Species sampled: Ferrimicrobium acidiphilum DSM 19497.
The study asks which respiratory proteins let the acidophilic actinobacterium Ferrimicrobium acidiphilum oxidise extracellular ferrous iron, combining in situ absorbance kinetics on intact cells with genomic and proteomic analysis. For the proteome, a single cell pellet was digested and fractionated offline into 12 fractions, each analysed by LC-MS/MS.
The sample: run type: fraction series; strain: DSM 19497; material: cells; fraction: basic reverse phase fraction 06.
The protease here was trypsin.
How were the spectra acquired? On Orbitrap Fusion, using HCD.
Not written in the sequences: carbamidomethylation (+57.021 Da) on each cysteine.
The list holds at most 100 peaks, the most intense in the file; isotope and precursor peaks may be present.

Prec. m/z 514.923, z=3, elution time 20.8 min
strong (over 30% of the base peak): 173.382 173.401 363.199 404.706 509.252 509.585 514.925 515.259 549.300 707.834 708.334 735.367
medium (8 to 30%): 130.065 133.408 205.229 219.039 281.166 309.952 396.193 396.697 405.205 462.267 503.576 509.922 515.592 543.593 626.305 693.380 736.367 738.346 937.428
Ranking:
  KYKWSN[Deamidated]GESVTSR [very strong, 98%]
Calculated monoisotopic mass: 1541.7474 Da; Cleavages seen: 8 of 12; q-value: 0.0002; Protein: Periplasmic oligopeptide-binding protein (oppA, A0A0D8FXN5); Residues: 133-145; Species: Ferrimicrobium acidiphilum; Stretches of unproven order: K3-W4, G7-E8, T11-R13
Ion assignments:
363.199 y3
396.193 b6-NH3²⁺
396.697 b6-NH3²⁺ iso1
404.706 b6²⁺
405.205 b6²⁺ iso1
462.267 y4
509.252 precursor-NH3³⁺
509.585 precursor-NH3³⁺ iso1
509.922 precursor-NH3³⁺ iso2
514.925 precursor³⁺
515.259 precursor³⁺ iso1
515.592 precursor³⁺ iso2
549.300 y5
626.305 y11²⁺
693.380 b5
707.834 y12²⁺
708.334 y12²⁺ iso1
735.367 y7
736.367 y7 iso1
937.428 y9